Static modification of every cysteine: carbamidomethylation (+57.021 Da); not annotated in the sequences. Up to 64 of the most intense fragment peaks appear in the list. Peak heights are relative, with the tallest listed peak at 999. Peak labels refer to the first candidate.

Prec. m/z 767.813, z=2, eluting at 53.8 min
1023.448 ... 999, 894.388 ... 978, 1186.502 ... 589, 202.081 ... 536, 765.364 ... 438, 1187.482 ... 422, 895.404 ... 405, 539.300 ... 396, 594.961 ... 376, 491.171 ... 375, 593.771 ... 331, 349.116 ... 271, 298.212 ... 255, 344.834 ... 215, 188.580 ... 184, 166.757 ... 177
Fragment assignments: y(9) (1023.448), y(8) (894.388), y(10) (1186.502), b(2) (202.081), y(7) (765.364), b(3) (349.116)
Sequences that fit:
#1 SNM(ox)YEESDLSSEK [90%]
Modified residues: oxidation on M3
Calculated mass: 1533.6141 Da
Explained intensity: 55%
Backbone bonds with an ion: 5 of 12
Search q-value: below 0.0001
Source protein: Uncharacterized protein (B9G79_16015, A0A1Z3NBW6)
Species: Bdellovibrio bacteriovorus
Observed mass: 1533.611 Da
Order not shown by the fragments: S1-N2, S7-K13

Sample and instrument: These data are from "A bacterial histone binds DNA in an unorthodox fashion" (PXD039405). Recorded for this sample: organism: Bdellovibrio bacteriovorus; material: cells; extract: whole cell extract; method: Q Exactive, HCD, 120 min gradient. Digestion was done with trypsin. Ions fragmented via HCD.